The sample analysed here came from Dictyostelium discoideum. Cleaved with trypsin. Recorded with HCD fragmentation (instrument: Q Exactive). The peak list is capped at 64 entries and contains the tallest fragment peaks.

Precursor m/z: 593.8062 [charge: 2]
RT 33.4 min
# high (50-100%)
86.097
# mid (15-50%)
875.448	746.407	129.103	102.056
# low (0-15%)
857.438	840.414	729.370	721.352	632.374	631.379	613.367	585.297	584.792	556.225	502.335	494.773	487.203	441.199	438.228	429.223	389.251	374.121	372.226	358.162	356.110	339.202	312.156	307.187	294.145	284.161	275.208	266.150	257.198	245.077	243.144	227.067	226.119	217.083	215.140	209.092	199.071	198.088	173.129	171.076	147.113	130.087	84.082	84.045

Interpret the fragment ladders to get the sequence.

The precursor ion at m/z 593.8062 carries charge 2+, so its neutral mass is 1185.598 Da.

y ions: C-terminus first, starting mass water plus a proton (19.018):
y1 147.113: +128.095 = K
y2 275.208: +128.095 = K
y3 389.251: +114.043 = N
y4 502.335: +113.084 = L/I
y5 631.379: +129.044 = E
y6 746.407: +115.028 = D
y7 875.448: +129.041 = E
Gap between the last y ion and the whole peptide (MH+): 311.16 = unidentified residues

b ions, from the N-terminus, starting at a proton (1.007):
b 199.071: +198.064 = unidentified residues
b 312.156: +113.085 = L/I
b 441.199: +129.043 = E
b 556.225: +115.026 = D

What the steps support is {198.064}LEDELNKK; they leave the rest open. Mass does not tell L from I, so L stands for either.

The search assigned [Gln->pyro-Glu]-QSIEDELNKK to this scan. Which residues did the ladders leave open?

[Gln->pyro-Glu]-QS weighs 198.064, for the gap of 198.064.
The peptide's calculated mass is 1185.588 Da.

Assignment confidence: 99%
Peaks accounted for: y1 (147.113), y2 (275.208), y3 (389.251), y4 (502.335), y5 (631.379), y6 (746.407), y7 (875.448), y7++ (438.228), y8++ (494.773), b2 (199.071), b3 (312.156), b4 (441.199), b5 (556.225), y1-H2O (129.103), y1-NH3 (130.087), y2-H2O (257.198), y3-NH3 (372.226), y5-H2O (613.367), y5-H2O++ (307.187), y7-H2O (857.438), y7-H2O++ (429.223), b3-H2O (294.145), a1 (84.045), a2 (171.076), a3 (284.161), precursor-H2O++ (584.792), internal ED-CO (217.083), internal ED-H2O (227.067), internal NK (243.144), internal ED (245.077), internal EDE-H2O (356.110), internal IED (358.162), internal EDE (374.121), internal IEDE (487.203), K-NH3 immonium (84.082), L/I immonium (86.097), E immonium (102.056)